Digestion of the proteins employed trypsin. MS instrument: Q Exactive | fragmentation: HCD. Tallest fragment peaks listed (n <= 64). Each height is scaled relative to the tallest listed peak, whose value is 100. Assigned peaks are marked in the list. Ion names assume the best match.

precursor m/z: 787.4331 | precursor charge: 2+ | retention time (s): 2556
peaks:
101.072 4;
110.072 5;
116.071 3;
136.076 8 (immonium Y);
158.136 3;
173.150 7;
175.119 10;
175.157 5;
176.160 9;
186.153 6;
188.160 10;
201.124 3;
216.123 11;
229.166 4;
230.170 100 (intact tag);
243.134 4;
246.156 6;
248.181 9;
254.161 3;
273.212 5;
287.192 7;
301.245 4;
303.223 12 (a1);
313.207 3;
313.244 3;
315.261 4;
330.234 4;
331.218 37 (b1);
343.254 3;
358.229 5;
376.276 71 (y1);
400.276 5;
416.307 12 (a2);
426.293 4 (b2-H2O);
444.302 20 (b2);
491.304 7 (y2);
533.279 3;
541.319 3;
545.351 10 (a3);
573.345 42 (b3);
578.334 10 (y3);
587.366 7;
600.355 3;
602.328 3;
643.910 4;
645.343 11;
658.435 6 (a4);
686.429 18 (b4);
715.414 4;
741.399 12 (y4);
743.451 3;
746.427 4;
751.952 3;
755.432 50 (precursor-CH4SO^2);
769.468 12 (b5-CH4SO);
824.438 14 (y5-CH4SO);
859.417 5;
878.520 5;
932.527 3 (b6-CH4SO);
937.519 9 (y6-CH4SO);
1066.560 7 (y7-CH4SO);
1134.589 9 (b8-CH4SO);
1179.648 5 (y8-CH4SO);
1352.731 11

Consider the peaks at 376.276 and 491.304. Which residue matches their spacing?
Gap of 115.028 observed, consistent with residue mass 115.027 for aspartate (D).

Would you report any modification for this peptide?
Yes. Present: a TMT 6/10/11-plex tag on the N-terminus, oxidation on M5 and a TMT 6/10/11-plex tag on K9.

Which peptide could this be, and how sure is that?
(+229.16)-TIELM(+15.99)YSDK(+229.16), probability 0.99

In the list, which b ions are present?
b1, b2, b3 and b4.